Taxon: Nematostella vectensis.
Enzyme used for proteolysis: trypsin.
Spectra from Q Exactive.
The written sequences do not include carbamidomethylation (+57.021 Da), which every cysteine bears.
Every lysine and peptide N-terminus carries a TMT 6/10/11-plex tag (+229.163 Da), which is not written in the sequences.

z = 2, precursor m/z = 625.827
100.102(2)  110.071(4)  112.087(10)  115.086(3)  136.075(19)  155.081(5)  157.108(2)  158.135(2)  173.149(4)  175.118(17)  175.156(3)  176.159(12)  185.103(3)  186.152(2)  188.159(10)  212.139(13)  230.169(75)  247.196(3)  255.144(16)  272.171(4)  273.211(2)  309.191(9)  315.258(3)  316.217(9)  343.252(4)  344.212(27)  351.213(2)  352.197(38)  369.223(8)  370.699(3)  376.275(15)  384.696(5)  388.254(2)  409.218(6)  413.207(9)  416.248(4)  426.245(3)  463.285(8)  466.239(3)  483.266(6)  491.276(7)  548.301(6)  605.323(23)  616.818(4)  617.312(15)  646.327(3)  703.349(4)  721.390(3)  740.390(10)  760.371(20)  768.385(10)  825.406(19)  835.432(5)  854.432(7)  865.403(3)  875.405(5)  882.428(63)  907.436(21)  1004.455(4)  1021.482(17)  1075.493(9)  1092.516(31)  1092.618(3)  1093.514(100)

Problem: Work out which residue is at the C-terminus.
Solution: That is arginine (R).

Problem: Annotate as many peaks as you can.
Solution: 175.118 y1+; 272.171 y2+; 369.223 y3+; 426.245 y4+; 483.266 y5+; 646.327 y6+; 703.349 y7+; 760.371 y8+; 907.436 y9+; 344.212 b1+; 491.276 b2+; 548.301 b3+; 605.323 b4+; 768.385 b5+; 825.406 b6+; 882.428 b7+; 157.108 y1-H2O+; 255.144 y2-NH3+; 351.213 y3-H2O+; 352.197 y3-NH3+; 409.218 y4-NH3+; 466.239 y5-NH3+; 865.403 b7-NH3+; 316.217 a1+; 463.285 a2+; 740.390 a5+; 854.432 a7+; 616.818 precursor-H2O++; 617.312 precursor-NH3++; 155.081 internal GP; 112.087 Imm-R-NH3; 136.075 Imm-Y; 230.169 intact tag

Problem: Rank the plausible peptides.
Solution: NFGGYGGPPR, 99%

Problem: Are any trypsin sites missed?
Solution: None present.

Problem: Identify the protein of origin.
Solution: RNA helicase (NEMVEDRAFT_v1g235676, A7SM49), residues 62 to 71.